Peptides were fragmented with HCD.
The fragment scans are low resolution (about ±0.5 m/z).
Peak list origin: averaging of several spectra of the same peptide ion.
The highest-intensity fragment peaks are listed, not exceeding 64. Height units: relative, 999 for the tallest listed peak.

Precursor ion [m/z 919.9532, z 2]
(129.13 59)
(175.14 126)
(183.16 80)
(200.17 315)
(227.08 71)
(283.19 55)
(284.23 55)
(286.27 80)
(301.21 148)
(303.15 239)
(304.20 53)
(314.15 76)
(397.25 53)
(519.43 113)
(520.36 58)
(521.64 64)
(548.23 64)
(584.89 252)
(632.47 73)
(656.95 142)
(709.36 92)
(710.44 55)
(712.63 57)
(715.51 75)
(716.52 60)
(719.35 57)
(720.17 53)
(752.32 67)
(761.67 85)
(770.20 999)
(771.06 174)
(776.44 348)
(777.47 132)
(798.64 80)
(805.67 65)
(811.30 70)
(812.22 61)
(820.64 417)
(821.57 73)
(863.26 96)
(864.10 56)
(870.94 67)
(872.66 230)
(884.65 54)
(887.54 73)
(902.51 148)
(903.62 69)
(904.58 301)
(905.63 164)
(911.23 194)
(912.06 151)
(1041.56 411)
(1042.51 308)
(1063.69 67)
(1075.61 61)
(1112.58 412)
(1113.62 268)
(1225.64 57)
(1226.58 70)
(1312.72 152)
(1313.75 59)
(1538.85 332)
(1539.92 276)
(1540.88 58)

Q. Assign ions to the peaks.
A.
175.14	y1 +R
303.15	y2 +Q
519.43	y4 +SE
632.47	y5 +I
719.35	y6 +S
776.44	y7 +G
904.58	y8 +Q
1041.56	y9 +H
1112.58	y10 +A
1225.64	y11 +I
1312.72	y12 +S
656.95	y12++
1538.85	y14 +PE
770.20	y14++
820.64	y15++ +T
884.65	y16++ +Q
200.17	b2 +AQ
301.21	b3 +T
798.64	b8
1063.69	b10 +HQ
286.27	y2-NH3
887.54	y8-NH3
183.16	b2-NH3
283.19	b3-H2O
284.23	b3-NH3
709.36	b7-H2O
911.23	p-H2O++
777.47	y7 13C
905.63	y8 13C
1042.51	y9 13C
1113.62	y10 13C
1313.75	y12 13C
1539.92	y14 13C

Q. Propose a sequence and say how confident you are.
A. AQTPESIAHQGSISEQR - firm, 99%

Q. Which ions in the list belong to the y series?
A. y1, y2, y4, y5, y6, y7, y8, y9, y10, y11, y12, y14, y15 and y16.

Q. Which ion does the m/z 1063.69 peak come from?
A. Ion: b10. m/z: 1063.69. Corresponds to the first 10 residues (AQTPESIAHQ), charge 1+.

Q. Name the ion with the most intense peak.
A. It is y14++ at m/z 770.20: the last 14 residues (PESIAHQGSISEQR), charge 2+.

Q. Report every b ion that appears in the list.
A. b2, b3, b8 and b10.